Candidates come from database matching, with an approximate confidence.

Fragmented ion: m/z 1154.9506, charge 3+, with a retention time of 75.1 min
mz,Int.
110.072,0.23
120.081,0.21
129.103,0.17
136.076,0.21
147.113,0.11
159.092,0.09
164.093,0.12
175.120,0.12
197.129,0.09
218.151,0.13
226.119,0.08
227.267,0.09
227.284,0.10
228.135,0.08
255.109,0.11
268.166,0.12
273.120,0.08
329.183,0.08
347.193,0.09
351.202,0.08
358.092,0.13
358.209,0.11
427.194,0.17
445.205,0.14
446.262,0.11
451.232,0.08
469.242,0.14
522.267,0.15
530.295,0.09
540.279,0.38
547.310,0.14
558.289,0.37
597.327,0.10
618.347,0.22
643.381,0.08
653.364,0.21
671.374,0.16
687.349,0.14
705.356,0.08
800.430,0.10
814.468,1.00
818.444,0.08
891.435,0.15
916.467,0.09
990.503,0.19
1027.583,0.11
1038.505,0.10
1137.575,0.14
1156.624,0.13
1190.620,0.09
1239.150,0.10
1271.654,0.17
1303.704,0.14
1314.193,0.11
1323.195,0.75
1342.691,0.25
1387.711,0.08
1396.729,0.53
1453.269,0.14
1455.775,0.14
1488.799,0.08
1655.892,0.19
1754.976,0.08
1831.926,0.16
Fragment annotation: 110.072 immonium H; 120.081 immonium F; 129.103 y(1)-H2O; 147.113 y(1); 197.129 int VP; 218.151 y(2); 226.119 int PAG; 228.135 b(3); 268.166 int PVA; 273.120 int GGSA; 329.183 y(3)-H2O; 347.193 y(3); 446.262 y(4); 469.242 b(6)-H2O; 530.295 a(7); 540.279 b(7)-H2O; 547.310 y(5); 558.289 b(7); 597.327 int PVATVE; 618.347 y(6); 643.381 a(8); 653.364 b(8)-H2O; 671.374 b(8); 800.430 b(9)-H2O; 814.468 y(8); 818.444 b(9); 1027.583 y(10); 1156.624 y(11); 1239.150 y(25) 2+; 1271.654 y(12); 1314.193 y(27)-H2O 2+; 1323.195 y(27) 2+; 1342.691 y(13); 1396.729 y(28) 2+; 1453.269 y(29) 2+; 1455.775 y(14); 1488.799 y(30) 2+; 1655.892 y(16)
Best match: LGGSATAIFPAGGATGEHLVSLLADENVPVATVEAK (0.90)
PTMs: none; Calculated monoisotopic mass: 3461.8042 Da; Mass error: +7.4 ppm; Explained intensity: 70%; Backbone bonds with an ion: 19 of 35; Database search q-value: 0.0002; Measured neutral mass: 3461.830 Da; Termini: one end was not made by the enzyme

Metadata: Proteins were cut into peptides with trypsin. Ions fragmented via HCD.